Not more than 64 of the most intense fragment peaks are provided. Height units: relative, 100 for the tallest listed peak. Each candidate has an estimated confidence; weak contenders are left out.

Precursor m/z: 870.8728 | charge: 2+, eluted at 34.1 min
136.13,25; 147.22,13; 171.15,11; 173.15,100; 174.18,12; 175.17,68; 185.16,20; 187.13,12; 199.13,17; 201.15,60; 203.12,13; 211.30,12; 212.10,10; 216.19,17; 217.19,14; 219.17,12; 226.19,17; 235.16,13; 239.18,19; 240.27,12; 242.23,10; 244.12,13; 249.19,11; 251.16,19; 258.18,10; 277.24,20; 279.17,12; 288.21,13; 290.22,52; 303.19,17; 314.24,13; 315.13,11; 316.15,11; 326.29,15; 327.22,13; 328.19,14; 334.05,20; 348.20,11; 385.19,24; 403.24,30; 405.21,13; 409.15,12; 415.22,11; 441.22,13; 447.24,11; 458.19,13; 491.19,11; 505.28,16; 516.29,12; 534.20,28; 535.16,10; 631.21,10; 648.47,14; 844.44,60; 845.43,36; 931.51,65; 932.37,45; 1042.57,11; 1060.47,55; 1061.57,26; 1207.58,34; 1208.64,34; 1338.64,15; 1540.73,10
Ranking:
  SLSDMFESPVNEDDR (secure, 99%)
Modifications: none | Formula: C71H109N19O30S | Precursor mass error: +0.1 ppm | Explained intensity: 55% | Observed mass: 1739.731 Da
What each peak is: a2 173.15 | y1 175.17 | b2 201.15 | b3 288.21 | y2 290.22 | b4-H2O 385.19 | b4 403.24 | y3 405.21 | b5-H2O or y4-H2O 516.29 | y4 or b5 534.20 | y5-NH3 631.21 | y7 844.44 | y7 isotope 845.43 | y8 931.51 | y8 isotope 932.37 | y9 1060.47 | y9 isotope 1061.57 | y10 1207.58 | y11 1338.64 | y13 1540.73

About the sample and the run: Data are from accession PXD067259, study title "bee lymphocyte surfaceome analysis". Species: Apis mellifera. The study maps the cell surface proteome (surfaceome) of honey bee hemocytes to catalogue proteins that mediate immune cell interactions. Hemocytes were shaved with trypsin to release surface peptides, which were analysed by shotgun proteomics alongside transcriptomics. Hemolymph hemocytes pelleted, washed with EDTA-DPBS or EDTA-ABC, cell-surface shaving with trypsin 1 h at 37°C, supernatant further digested 16 h, Omix tip cleanup; nano LC (uPAC column) on Orbitrap Exploris 240, 60 min DDA shotgun. Cleaved with trypsin. The peptide ions were fragmented by HCD; the mass spectrometer was Orbitrap Exploris 240. MS2 resolution: low (0.5 m/z tolerance).